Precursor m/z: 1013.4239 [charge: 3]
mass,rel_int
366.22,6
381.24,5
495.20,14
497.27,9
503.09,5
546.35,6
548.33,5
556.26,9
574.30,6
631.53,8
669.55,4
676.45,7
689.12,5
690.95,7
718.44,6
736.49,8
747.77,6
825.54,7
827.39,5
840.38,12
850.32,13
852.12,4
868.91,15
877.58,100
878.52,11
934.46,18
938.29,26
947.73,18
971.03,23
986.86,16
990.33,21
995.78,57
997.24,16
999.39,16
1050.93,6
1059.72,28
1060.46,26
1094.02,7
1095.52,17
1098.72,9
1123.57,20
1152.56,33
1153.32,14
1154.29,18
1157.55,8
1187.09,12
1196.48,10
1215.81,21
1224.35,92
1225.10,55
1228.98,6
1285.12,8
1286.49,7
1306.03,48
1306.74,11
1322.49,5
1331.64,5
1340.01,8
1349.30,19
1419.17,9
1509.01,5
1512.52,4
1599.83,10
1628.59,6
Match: [Delta:H(2)C(2)]-SGGNSYGSGGASYNPGSHGGYGGGSGGGSSYQGK
Assignment confidence: likely
Peak annotations:
y4: 495.20
b6-H2O: 574.30
y14^2+: 631.53
y6: 669.55
b8: 736.49
y17-H2O^2+: 747.77
y9: 840.38
b10: 850.32
y20^2+: 877.58
y21^2+: 934.46
b21^2+: 971.03
b12-H2O or b22-H2O^2+: 990.33
b22^2+: 999.39
y23^2+: 1059.72
y13: 1098.72
y25^2+: 1123.57
y28^2+: 1224.35
b29^2+: 1228.98
y29^2+: 1306.03
y30^2+: 1349.30
y17: 1512.52
y18: 1599.83

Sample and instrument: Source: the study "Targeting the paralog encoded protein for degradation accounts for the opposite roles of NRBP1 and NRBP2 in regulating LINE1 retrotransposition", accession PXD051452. The sample was obtained from Homo sapiens. Sample details: strain: MCF-7; material: cells; extract: immunoprecipitate, in-gel trypsin digest. Proteolysis: trypsin. Low-resolution MS/MS; allow 0.5 m/z on fragment masses.